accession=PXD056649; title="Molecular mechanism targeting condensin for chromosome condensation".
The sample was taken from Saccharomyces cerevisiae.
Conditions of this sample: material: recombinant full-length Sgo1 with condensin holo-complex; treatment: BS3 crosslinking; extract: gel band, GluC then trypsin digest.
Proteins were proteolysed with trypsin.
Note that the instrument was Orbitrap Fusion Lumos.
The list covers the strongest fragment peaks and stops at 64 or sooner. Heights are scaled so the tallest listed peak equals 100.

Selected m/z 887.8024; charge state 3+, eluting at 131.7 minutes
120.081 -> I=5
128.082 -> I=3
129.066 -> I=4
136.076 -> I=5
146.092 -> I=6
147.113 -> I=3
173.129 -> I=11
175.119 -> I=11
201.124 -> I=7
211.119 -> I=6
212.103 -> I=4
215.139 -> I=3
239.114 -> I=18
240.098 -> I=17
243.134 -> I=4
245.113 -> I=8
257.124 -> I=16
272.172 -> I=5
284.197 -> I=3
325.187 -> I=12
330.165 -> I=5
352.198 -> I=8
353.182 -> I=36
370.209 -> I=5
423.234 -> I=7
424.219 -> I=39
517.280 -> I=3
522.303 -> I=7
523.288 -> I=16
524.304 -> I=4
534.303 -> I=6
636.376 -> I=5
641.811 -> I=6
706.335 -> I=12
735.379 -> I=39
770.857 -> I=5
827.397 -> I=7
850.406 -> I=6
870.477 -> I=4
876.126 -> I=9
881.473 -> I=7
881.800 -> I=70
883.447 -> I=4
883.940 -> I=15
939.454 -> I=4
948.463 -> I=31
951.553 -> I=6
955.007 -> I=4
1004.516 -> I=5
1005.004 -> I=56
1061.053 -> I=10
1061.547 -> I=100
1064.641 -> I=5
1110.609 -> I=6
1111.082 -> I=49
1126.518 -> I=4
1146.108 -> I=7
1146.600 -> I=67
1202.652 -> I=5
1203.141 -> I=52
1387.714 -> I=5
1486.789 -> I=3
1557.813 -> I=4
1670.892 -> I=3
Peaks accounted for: y17 2+ = 1061.547, parent-H2O 3+ = 881.800, y19 2+ = 1146.600, y16 2+ = 1005.004, y20 2+ = 1203.141, y18 2+ = 1111.082, b4-NH3 = 424.219, y6 = 735.379, b3-NH3 = 353.182, y15 2+ = 948.463, b2-H2O = 239.114, b2-NH3 = 240.098, b2 = 257.124, b5-NH3 = 523.288, y14 2+ = 883.940, y11 2+ = 706.335, y1 = 175.119, b3-H2O = 352.198, b4-H2O = 423.234, y13 2+ = 827.397, b5-H2O = 522.303, y4 = 534.303, y7 = 850.406, y10 2+ = 641.811, b3 = 370.209, b6-NH3 = 636.376, imm F = 120.081, y12 2+ = 770.857, imm Y = 136.076, b16-H2O 2+ = 955.007, int IE = 243.134, y9 = 1126.518, y15-H2O 2+ = 939.454, int NP = 212.103, y4-NH3 = 517.280, int IE-CO = 215.139, int IAV = 284.197
Proposed peptide: QQIAVLIELLEERFQ[+0.9840]DSNPYVR (fairly confident)
Chemical formula: C119H189N31O38 | Mass error: +1.6 ppm | Source protein: Condensin complex subunit 1 (YCS4, Q06156) | Species: Saccharomyces cerevisiae | Precursor neutral mass: 2660.385 Da | Residues the ladder does not order: F14-Q15, S17-N18, P19-V21